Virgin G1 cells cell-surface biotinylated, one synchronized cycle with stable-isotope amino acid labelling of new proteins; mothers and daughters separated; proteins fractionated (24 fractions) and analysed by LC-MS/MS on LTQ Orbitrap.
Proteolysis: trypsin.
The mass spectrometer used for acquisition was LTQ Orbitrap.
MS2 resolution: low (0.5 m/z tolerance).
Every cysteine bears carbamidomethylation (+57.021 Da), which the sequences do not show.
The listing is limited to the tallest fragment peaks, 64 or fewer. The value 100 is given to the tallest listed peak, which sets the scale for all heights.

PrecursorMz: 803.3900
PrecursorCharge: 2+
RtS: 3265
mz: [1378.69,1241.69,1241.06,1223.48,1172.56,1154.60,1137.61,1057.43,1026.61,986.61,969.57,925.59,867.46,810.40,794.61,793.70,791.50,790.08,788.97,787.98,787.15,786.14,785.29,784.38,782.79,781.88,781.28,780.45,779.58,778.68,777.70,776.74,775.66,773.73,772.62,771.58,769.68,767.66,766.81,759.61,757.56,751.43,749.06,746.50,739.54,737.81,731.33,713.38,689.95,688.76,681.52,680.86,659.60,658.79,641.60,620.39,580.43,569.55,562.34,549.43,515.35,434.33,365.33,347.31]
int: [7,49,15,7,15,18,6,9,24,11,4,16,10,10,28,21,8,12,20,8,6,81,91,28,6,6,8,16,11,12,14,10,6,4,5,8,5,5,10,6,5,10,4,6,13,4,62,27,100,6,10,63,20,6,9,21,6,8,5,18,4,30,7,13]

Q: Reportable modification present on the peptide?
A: Yes, as follows: a heavy SILAC label on R14.

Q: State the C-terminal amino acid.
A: That is arginine (R).

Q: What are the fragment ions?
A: 739.54 is y6, 810.40 is y7, 925.59 is y8, 1026.61 is y9, 1154.60 is y10, 1241.69 is y11, 1378.69 is y12, 689.95 is y12++, 746.50 is y13++, 365.33 is b3, 580.43 is b5, 681.52 is b6, 867.46 is b8, 713.38 is b13++, 1137.61 is y10-NH3, 347.31 is b3-H2O, 434.33 is b4-H2O, 562.34 is b5-H2O, 794.61 is parent-H2O++

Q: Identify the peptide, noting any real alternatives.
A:
1) NIHSQTDALADQMR(+6) (secure)

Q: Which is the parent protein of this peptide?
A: Phosphatidylinositol 4-kinase PIK1 (PIK1, P39104), residues 683 to 696.

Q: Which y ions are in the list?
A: y6, y7, y8, y9, y10, y11, y12 and y13.

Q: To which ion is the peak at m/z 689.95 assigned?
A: Identity of m/z 689.95: y12++ - the last 12 residues (HSQTDALADQMR), charge 2+.

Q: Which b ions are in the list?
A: b3, b5, b6, b8 and b13.